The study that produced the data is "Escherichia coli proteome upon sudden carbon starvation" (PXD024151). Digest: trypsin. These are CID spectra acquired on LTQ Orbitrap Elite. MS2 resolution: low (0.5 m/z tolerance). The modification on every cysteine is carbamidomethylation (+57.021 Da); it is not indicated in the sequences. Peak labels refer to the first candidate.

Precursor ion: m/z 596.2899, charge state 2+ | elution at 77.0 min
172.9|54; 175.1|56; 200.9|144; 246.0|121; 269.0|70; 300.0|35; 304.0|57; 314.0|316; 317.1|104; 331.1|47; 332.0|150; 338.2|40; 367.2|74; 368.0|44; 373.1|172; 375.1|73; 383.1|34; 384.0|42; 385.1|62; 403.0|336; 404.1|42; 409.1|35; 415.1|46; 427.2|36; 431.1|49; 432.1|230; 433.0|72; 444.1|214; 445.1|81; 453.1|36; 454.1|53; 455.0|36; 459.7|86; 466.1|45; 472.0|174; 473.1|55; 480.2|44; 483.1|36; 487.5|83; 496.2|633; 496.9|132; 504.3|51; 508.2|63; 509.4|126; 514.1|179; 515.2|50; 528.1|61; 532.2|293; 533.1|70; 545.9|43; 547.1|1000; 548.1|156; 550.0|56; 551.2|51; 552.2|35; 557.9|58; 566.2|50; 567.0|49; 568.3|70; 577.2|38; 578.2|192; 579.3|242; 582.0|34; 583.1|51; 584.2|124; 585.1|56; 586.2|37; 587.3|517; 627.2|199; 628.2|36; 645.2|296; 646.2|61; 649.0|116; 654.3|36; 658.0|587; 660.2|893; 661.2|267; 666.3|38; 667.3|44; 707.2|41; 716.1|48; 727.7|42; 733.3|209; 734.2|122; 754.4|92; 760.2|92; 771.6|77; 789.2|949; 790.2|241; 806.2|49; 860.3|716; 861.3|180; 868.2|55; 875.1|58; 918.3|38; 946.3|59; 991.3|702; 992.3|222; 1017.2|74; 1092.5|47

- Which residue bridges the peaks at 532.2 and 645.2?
  The residue matching the gap of 113.0 is leucine or isoleucine (L/I), residue mass 113.1.

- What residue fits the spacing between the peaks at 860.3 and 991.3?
  Difference 131.0, in line with methionine (M) (residue mass 131.0).

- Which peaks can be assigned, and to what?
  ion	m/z
a2	172.9
y1	175.1
b2	200.9
y2	246.0
y3-NH3	300.0
a3	304.0
b3-H2O	314.0
y3	317.1
b3	332.0
a4	375.1
b4-H2O	385.1
b4	403.0
b4 M+1	404.1
y4-NH3	415.1
y4	432.1
y4 M+1	433.0
y9²⁺	496.2
b5-H2O	514.1
b5-H2O M+1	515.2
b5	532.2
b5 M+1	533.1
y5	547.1
y5 M+1	548.1
p-H2O²⁺	587.3
b6-H2O	627.2
b6-H2O M+1	628.2
b6	645.2
b6 M+1	646.2
y6	660.2
y6 M+1	661.2
b7	760.2
y7	789.2
y7 M+1	790.2
y8	860.3
y8 M+1	861.3
a9	918.3
b9	946.3
y9	991.3
y9 M+1	992.3
y10	1092.5

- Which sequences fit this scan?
  * VTMAELDDAAR (0.99)

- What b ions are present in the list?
  b2, b3, b4, b5, b6, b7 and b9.

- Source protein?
  Periplasmic beta-glucosidase (bglX, P33363), residues 337 to 347.

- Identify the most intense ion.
  At m/z 547.1: y5, corresponding to the last 5 residues (DDAAR), charge 1+.

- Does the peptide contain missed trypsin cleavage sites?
  No missed cleavages.